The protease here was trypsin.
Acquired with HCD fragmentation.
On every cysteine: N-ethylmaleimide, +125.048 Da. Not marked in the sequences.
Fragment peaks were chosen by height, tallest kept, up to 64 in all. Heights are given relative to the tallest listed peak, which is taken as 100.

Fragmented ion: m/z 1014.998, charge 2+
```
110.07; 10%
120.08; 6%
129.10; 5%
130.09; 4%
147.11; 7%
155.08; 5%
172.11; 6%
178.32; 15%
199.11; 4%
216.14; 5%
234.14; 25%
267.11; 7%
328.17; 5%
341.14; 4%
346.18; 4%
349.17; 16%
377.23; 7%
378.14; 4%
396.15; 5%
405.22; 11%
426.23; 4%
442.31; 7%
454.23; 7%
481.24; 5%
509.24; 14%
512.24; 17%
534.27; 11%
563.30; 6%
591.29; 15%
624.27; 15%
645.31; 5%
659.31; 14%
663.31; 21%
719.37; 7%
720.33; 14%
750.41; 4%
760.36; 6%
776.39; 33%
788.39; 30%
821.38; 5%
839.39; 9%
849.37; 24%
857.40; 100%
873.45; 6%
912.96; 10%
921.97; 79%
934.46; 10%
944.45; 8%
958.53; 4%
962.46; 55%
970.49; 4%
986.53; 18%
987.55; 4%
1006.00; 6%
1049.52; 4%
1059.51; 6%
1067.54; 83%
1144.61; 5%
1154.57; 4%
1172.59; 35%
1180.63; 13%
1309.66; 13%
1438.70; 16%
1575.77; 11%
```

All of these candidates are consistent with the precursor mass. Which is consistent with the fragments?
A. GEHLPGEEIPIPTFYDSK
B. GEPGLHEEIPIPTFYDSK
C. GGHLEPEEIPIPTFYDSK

B - GEPGLHEEIPIPTFYDSK. b and y ions matched: 20 for A, 25 for B and 19 for C.

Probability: 0.99
Identified fragments: immonium H at 110.07, immonium F at 120.08, y1-H2O+ at 129.10, y1-NH3+ at 130.09, y1+ at 147.11, int(PG) at 155.08, int(PT) at 199.11, y2-H2O+ at 216.14, y2+ at 234.14, int(HE) at 267.11, int(PTF-H2O) at 328.17, b4+ at 341.14, int(PTF) at 346.18, y3+ at 349.17, int(HEE-H2O) at 378.14, int(HEE) at 396.15, int(PGLH) at 405.22, a5+ at 426.23, b5+ at 454.23, int(LHEE) at 509.24, y4+ at 512.24, y9++ at 534.27, a6+ at 563.30, b6+ at 591.29, int(PTFYD) at 624.27, y5+ at 659.31, int(PGLHEE) at 663.31, int(PIPTFY) at 719.37, b7+ at 720.33, y6+ at 760.36, y13++ at 788.39, a8+ at 821.38, y7-H2O+ at 839.39, b8+ at 849.37, y7+ at 857.40, y15++ at 873.45, y16-H2O++ at 912.96, y16++ at 921.97, a9+ at 934.46, b9-H2O+ at 944.45, b9+ at 962.46, y8+ at 970.49, parent-H2O++ at 1006.00, y9-H2O+ at 1049.52, b10+ at 1059.51, y9+ at 1067.54, a11+ at 1144.61, b11+ at 1172.59, y10+ at 1180.63, y11+ at 1309.66, y12+ at 1438.70, y13+ at 1575.77